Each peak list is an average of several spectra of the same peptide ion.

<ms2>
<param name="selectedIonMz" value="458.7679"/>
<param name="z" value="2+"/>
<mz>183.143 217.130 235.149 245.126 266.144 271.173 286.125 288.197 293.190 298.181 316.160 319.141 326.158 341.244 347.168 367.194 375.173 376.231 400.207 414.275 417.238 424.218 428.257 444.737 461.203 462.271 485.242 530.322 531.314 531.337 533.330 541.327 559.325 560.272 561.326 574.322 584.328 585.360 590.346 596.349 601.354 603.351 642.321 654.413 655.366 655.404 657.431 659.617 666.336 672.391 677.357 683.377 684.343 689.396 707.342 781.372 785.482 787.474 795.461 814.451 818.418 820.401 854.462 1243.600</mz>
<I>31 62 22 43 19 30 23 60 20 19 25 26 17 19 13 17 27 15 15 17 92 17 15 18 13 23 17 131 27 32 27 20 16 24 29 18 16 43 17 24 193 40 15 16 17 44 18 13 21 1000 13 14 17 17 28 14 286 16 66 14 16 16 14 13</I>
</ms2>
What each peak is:
y2+ +LR: 288.197
y3+ +E: 417.238
y4+ +L: 530.322
y5+ +A: 601.354
y6+ +A: 672.391
y7+ +L: 785.482
b2+ +ML: 245.126
b3+ +A: 316.160
y2-NH3+: 271.173
y3-NH3+: 400.207
y5-NH3+: 584.328
y6-NH3+: 655.366
a2+: 217.130
Proposed peptide: MLAALELR
How sure: very high
Modified residues: none
Formula: C40H73N11O11S
Theoretical neutral mass: 915.5212 Da
Backbone bonds with an ion: 6 of 7

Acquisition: Sample species: Zea mays. Ions fragmented via CID.